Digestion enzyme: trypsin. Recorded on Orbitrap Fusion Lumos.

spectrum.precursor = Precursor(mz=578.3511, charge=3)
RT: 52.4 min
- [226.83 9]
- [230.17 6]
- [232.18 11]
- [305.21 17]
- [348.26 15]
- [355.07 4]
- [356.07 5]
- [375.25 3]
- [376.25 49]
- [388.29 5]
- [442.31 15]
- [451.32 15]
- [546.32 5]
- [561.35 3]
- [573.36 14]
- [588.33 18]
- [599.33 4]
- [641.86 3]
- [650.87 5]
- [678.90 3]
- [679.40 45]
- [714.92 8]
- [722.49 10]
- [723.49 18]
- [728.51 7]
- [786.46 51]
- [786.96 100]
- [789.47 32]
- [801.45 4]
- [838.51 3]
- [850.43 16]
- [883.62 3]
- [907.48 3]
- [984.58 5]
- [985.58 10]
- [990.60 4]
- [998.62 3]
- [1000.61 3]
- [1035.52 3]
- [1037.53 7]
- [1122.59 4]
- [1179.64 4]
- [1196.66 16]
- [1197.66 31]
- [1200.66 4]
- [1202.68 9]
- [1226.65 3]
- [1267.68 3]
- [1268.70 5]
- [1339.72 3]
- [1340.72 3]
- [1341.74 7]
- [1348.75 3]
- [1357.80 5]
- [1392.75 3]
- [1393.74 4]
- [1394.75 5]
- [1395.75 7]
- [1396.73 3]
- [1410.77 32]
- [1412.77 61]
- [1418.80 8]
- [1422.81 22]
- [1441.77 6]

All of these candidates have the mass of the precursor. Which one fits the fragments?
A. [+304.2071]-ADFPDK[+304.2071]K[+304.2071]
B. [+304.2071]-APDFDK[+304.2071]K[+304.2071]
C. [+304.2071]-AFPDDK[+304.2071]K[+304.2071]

B fits best. b and y ions matched: 8 for A, 10 for B and 8 for C.

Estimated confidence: 95%
Assignments: 305.21: tag ion, 348.26: a1, 376.25: b1, 442.31: y2++, 451.32: y1, 573.36: y4++, 588.33: b3, 641.86: b6++, 679.40: y6++, 850.43: b5, 883.62: y2, 907.48: internal PDFDK[+304.2071], 1357.80: y6